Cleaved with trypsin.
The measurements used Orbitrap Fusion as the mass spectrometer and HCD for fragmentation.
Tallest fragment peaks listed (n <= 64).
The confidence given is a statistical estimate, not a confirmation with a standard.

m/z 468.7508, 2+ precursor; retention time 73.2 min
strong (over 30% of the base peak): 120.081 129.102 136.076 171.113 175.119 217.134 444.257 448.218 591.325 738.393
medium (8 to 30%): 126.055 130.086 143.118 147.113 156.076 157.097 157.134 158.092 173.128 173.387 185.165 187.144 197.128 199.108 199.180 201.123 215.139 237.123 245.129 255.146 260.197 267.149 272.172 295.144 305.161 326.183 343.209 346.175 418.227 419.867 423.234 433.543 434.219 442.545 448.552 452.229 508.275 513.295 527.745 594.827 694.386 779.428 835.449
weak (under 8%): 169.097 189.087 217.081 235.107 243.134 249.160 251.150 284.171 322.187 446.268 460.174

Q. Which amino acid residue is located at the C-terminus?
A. R, that is, arginine.

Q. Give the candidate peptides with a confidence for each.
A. TPFFTAPR (99%)

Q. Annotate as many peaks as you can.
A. 120.081 [imm(F)]; 591.325 [y5]; 175.119 [y1]; 738.393 [y6]; 444.257 [y4]; 217.134 [PF-CO internal]; 171.113 [a2]; 418.227 [y7++]; 255.146 [y2-NH3]; 267.149 [FF-CO internal]; 199.108 [b2]; 245.129 [PF internal]; 272.172 [y2]; 295.144 [FF internal]; 835.449 [y7]; 158.092 [y1-NH3]; 346.175 [b3]; 326.183 [y3-NH3]; 343.209 [y3]; 169.097 [AP internal]

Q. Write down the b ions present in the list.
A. b2 and b3.